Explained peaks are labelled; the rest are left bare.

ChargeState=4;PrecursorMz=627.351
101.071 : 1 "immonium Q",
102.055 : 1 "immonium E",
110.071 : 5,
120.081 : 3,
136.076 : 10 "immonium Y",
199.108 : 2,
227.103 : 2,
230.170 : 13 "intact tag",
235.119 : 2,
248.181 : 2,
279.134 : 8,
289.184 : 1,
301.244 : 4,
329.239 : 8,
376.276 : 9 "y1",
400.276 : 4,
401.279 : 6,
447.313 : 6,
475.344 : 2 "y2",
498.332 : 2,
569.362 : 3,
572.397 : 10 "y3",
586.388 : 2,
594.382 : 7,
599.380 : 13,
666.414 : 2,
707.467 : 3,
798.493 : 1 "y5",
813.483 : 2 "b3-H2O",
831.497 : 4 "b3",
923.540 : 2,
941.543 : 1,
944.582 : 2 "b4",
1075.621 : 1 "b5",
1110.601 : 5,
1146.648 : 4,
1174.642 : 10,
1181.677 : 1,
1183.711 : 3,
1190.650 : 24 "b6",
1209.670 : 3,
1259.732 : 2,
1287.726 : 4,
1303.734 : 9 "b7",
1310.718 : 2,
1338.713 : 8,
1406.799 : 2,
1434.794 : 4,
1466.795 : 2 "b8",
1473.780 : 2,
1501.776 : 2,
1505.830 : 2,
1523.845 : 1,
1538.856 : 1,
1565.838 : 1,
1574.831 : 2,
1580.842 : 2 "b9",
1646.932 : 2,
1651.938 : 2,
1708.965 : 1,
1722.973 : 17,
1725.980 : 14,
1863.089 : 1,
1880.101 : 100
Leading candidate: (tmt)-EK(tmt)DIMDLYNQPEPVK(tmt) (99%)
Elemental formula: C104[13C]12H187N22[15N]3O33S; Backbone bonds with an ion: 11 of 14; Protein match: Interleukin-36 alpha (IL36A, Q9UHA7); Protein's organism: Homo sapiens; Residues the ladder does not order: E1-D3, P11-E12

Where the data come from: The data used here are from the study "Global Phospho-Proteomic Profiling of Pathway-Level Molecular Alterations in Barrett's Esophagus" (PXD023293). The sample material stems from Homo sapiens. Experimental condition: material: esophageal biopsy; multiplexed: Barrett's esophagus, paired adjacent normal and non-Barrett's control biopsies. The protease here was trypsin. Data acquired on Q Exactive HF-X. Charge deconvolution was applied to those fragments whose charge was readable.